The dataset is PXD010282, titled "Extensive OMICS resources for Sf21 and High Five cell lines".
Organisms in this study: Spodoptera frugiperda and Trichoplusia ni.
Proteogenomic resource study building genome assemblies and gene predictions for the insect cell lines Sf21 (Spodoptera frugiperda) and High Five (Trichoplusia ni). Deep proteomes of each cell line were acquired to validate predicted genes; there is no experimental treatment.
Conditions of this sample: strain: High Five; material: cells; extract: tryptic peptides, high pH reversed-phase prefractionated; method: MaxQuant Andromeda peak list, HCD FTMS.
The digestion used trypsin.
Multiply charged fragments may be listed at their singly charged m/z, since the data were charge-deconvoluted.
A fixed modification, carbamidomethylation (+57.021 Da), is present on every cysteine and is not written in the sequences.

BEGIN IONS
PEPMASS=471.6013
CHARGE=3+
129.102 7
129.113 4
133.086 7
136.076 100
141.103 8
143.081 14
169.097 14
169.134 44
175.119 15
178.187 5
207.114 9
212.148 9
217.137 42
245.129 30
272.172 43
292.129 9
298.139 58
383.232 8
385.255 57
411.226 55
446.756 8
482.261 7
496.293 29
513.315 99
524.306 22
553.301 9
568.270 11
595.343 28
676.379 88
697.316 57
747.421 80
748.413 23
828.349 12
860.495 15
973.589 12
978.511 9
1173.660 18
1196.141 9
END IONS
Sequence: AAPAELLAYQLPR
Reliability: 99%
Alternatives: none in contention
Formula: C65H105N17O18
Theoretical neutral mass: 1411.7823 Da
Precursor mass error: -0.2 ppm
Backbone bonds with an ion: 10 of 12
Species: Trichoplusia ni
Precursor neutral mass: 1411.782 Da
Fragment ions: 175.12 (y1+), 272.17 (y2+), 385.26 (y3+), 513.32 (y4+), 676.38 (y5+), 747.42 (y6+), 860.50 (y7+), 973.59 (y8+), 1173.66 (y10+), 143.08 (b2+), 553.30 (b6+), 496.29 (y4-NH3+), 141.10 (internal AP-CO), 169.10 (internal AP), 292.13 (internal YQ), 298.14 (internal PAE), 411.23 (internal PAEL), 524.31 (internal PAELL), 595.34 (internal PAELLA), 129.11 (imm(R)), 136.08 (imm(Y))